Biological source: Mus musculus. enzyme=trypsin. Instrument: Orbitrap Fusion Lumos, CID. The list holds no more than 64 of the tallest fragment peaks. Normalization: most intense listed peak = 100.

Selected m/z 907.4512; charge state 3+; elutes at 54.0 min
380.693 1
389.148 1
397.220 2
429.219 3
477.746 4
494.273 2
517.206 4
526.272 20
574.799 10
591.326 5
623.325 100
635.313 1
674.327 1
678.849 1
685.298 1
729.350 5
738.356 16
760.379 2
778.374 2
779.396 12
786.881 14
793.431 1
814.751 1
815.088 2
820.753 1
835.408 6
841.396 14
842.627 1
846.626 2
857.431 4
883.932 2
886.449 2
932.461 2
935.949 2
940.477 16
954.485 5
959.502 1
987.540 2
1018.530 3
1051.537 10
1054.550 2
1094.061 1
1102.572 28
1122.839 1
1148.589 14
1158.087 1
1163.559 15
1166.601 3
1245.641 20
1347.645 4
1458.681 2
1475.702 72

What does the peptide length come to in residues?
Length: 24 residues.

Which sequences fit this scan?
MEQQPARPPQPSQPPPPPPPM(ox)PFR - confident, 99%

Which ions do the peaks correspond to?
y6²⁺ = 380.693, b3 = 389.148, y7-CH4SO²⁺ = 397.220, y7²⁺ = 429.219, y8²⁺ = 477.746, y9-CH4SO²⁺ = 494.273, b4 = 517.206, y9²⁺ = 526.272, y10²⁺ = 574.799, y11-CH4SO²⁺ = 591.326, y11²⁺ = 623.325, internal PPQPSQ = 635.313, b12²⁺ = 674.327, b6 = 685.298, b13-H2O²⁺ = 729.350, b13²⁺ = 738.356, y6 = 760.379, b14-NH3²⁺ = 778.374, y14²⁺ = 779.396, b14²⁺ = 786.881, y7-CH4SO = 793.431, y22³⁺ = 820.753, b15²⁺ = 835.408, b7 = 841.396, y7 = 857.431, b16²⁺ = 883.932, b17²⁺ = 932.461, y17²⁺ = 940.477, y8 = 954.485, y9-CH4SO = 987.540, y18²⁺ = 1018.530, y9 = 1051.537, y20-NH3²⁺ = 1094.061, y20²⁺ = 1102.572, y10 = 1148.589, y21-NH3²⁺ = 1158.087, b10 = 1163.559, y21²⁺ = 1166.601, y11 = 1245.641, b12 = 1347.645, b13-NH3 = 1458.681, b13 = 1475.702